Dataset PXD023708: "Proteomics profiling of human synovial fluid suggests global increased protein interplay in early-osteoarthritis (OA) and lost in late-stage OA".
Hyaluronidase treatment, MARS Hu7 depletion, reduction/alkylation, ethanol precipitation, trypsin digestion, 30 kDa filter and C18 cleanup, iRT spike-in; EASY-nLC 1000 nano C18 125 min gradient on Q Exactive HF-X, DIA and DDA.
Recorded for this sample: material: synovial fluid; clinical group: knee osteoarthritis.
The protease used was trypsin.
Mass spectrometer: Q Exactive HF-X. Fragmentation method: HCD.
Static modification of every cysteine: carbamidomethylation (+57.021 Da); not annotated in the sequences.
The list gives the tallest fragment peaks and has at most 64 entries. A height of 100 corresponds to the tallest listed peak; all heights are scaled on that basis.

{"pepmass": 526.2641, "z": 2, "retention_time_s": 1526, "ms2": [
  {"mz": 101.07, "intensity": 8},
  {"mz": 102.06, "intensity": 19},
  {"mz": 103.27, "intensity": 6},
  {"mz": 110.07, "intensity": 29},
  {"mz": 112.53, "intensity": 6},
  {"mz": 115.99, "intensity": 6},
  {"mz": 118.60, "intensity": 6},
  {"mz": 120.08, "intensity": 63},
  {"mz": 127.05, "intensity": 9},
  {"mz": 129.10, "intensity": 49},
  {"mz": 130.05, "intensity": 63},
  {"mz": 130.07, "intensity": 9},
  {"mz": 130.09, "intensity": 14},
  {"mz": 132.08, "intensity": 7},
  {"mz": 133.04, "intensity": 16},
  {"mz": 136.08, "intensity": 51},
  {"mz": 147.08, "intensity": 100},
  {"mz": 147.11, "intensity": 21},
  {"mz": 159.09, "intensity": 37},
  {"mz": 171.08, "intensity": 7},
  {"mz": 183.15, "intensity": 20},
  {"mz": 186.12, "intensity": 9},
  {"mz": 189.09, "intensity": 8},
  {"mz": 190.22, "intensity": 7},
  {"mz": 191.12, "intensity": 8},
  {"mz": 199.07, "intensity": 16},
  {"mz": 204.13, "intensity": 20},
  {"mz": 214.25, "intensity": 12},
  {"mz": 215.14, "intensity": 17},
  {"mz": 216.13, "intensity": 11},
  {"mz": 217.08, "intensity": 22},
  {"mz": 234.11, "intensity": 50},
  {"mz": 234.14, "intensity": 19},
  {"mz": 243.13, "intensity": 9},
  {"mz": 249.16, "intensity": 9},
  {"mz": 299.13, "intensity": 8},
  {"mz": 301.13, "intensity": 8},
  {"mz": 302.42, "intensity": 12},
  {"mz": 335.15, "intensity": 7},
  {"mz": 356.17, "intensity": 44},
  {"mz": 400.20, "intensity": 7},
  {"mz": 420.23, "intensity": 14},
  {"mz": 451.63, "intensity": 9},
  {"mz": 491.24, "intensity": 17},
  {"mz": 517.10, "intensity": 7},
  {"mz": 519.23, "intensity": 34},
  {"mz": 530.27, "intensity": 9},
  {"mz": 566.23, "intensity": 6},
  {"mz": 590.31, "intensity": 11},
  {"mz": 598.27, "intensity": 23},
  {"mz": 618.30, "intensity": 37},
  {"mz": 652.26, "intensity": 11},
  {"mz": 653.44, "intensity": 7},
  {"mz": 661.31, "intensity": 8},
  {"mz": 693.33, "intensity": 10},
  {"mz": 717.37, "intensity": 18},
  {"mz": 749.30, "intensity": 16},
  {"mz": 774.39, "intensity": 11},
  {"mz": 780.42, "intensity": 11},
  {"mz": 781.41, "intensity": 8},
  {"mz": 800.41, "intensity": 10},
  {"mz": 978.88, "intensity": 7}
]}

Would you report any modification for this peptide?
Negative.

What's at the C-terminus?
Glutamine (Q).

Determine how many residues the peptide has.
The peptide has 9 residues.

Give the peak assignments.
147.08 y1 +Q, 234.11 y2 +S, 335.15 y3 +T, 356.17 b3 +FAH, 519.23 b4 +Y, 618.30 b5 +V, 717.37 b6 +V, 130.05 y1-NH3, 217.08 y2-NH3, 800.41 b7-H2O, 191.12 a2, 491.24 a4, 171.08 int. TS-H2O, 189.09 int. TS, 101.07 imm Q, 110.07 imm H, 120.08 imm F, 136.08 imm Y

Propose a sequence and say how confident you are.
{"FAHYVVTSQ": 0.99}

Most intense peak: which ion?
The peak at m/z 147.08 belongs to y1, i.e. the last residue (Q), charge 1+.

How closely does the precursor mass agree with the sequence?
That is an error of +0.2 ppm, since the calculated m/z is 526.2640.

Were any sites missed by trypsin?
It has none.

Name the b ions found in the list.
b3, b4, b5 and b6.